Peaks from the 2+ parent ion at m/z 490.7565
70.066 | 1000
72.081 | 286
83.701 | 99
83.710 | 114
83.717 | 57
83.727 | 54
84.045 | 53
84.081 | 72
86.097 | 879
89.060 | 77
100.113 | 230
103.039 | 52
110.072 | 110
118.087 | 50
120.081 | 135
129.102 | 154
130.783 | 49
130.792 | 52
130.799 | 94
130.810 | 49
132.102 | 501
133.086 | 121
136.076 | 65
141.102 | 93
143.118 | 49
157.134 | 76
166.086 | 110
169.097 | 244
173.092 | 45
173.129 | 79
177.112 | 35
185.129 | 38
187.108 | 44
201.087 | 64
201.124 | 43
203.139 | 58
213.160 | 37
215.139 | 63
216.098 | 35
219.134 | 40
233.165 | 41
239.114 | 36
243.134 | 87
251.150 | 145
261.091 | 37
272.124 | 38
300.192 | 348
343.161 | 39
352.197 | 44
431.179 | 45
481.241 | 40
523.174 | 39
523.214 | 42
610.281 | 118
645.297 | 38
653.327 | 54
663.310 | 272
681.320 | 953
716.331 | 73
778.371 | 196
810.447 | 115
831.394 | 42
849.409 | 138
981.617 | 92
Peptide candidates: {"LHTEEAPAL": "near certain, 99%"}
Modified residues: none
Chemical formula: C43H69N11O15
Calculated monoisotopic mass: 979.4975 Da
Error: +1.0 ppm
Matched intensity: 64%
Species: Homo sapiens
Observed mass: 979.498 Da
Residues whose order the peaks leave open: L1-H2
Fragment ions: 70.066 Imm-P, 84.045 Imm-E-18, 86.097 Imm-L/I, 110.072 Imm-H, 132.102 y1, 141.102 int. AP-28, 169.097 int. AP, 173.092 int. EA-28, 185.129 y2-18, 201.087 int. EA, 203.139 y2, 239.114 int. HT, 251.150 b2, 300.192 y3, 352.197 b3, 431.179 int. TEEA, 481.241 b4, 610.281 b5, 653.327 a6, 663.310 b6-18, 681.320 b6, 778.371 b7, 831.394 b8-18, 849.409 b8

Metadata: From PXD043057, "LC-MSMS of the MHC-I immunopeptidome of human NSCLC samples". Biological source: Homo sapiens. The sample: material: lung tumor tissue; clinical group: non-small cell lung carcinoma; extract: MHC class I immunoprecipitation (W6/32), eluted peptides. Measurement was carried out with no protease digestion. MS instrument: orbitrap.